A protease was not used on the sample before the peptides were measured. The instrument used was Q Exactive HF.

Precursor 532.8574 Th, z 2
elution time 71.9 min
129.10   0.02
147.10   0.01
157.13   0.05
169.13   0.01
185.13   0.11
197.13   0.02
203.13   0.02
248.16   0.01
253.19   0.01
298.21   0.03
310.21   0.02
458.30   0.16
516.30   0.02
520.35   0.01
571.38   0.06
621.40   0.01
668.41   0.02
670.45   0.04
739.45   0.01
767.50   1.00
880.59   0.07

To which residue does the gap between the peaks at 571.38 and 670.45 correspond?
The gap is 99.07, which matches valine (V), residue mass 99.07.

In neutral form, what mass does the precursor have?
Result 1063.700 Da; calc: (m/z − 1.00728) × 2.

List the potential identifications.
* ALIPVIPITK, probability 0.99

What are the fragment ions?
129.10 y1-18; 157.13 a2; 169.13 internal PV-28; 185.13 b2; 197.13 internal PV; 248.16 y2; 298.21 b3; 310.21 internal IPV; 458.30 y4; 520.35 internal PVIPI; 571.38 y5; 621.40 internal PVIPIT; 670.45 y6; 767.50 y7; 880.59 y8

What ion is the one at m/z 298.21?
m/z 298.21 = b3; the first 3 residues (ALI), charge 1+.

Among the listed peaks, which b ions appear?
b2 and b3.

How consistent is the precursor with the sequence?
The calculated m/z is 532.8575, so the error is -0.3 ppm.

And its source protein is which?
Protein FAM117B (FAM117B, Q6P1L5), residues 327 to 336.